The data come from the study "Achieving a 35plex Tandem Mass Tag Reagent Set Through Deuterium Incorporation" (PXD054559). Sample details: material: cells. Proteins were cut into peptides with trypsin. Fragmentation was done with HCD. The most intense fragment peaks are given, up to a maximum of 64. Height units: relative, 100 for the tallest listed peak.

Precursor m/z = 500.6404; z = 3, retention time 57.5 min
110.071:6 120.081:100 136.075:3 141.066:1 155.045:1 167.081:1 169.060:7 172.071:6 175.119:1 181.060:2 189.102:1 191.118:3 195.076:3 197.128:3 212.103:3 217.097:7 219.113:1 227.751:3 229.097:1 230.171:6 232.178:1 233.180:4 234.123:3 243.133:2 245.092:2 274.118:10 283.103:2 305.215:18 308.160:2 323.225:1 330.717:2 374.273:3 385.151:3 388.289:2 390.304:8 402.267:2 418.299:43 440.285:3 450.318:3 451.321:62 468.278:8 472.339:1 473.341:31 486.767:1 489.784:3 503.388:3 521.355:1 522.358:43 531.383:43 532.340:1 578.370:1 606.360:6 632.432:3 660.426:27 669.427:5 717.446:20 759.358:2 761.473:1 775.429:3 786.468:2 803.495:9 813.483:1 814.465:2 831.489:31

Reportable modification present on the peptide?
Yes, namely a TMTpro tag on the N-terminus and a TMTpro tag on K8.

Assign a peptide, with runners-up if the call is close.
(+304.21)-LLEGNFAK(+304.21)
How sure: 99%

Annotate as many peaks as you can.
120.081 -> immonium F, 172.071 -> internal GN, 191.118 -> internal FA-CO, 219.113 -> internal FA, 243.133 -> internal LE, 305.215 -> intact tag, 390.304 -> a1, 418.299 -> b1, 451.321 -> y1, 503.388 -> a2, 522.358 -> y2, 531.383 -> b2, 632.432 -> a3, 660.426 -> b3, 669.427 -> y3, 717.446 -> b4, 803.495 -> a5, 813.483 -> b5-H2O, 814.465 -> b5-NH3, 831.489 -> b5

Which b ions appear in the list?
b1, b2, b3, b4 and b5.

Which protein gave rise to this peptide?
mRNA-capping enzyme (RNGTT, O60942), residues 424 to 431.

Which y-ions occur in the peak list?
y1, y2 and y3.

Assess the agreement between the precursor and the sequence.
Calc. m/z 500.6408, error -0.7 ppm.